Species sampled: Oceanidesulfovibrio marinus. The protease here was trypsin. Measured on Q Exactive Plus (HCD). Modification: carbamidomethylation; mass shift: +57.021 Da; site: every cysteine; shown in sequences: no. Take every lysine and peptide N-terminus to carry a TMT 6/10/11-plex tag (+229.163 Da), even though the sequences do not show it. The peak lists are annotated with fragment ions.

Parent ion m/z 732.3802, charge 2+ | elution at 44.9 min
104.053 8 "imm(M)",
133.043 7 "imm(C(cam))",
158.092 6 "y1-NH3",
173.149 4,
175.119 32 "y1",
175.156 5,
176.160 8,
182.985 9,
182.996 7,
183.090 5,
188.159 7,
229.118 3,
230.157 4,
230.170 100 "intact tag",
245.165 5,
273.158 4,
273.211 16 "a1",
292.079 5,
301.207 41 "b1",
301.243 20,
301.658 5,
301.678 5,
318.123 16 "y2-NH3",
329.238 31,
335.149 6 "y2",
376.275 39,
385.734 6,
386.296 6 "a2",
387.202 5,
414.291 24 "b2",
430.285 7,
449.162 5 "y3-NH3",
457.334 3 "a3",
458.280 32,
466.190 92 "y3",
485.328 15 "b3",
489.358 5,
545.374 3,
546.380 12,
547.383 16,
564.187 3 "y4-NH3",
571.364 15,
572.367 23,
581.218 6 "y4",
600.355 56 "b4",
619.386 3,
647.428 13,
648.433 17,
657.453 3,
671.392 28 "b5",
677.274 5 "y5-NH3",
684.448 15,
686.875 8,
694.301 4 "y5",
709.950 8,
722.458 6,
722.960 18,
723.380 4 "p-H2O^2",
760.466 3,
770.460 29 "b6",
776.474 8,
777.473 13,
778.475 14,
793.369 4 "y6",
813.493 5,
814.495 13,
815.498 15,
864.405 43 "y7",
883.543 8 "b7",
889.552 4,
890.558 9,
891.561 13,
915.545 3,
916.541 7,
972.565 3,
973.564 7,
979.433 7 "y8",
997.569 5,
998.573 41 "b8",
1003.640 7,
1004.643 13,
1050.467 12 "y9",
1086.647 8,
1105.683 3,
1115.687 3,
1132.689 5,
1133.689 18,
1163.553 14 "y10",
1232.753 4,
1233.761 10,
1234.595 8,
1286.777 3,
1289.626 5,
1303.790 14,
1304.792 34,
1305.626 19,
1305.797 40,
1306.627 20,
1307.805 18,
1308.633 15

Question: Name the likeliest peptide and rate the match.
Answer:
#1 ALADAVLDMCR (99%)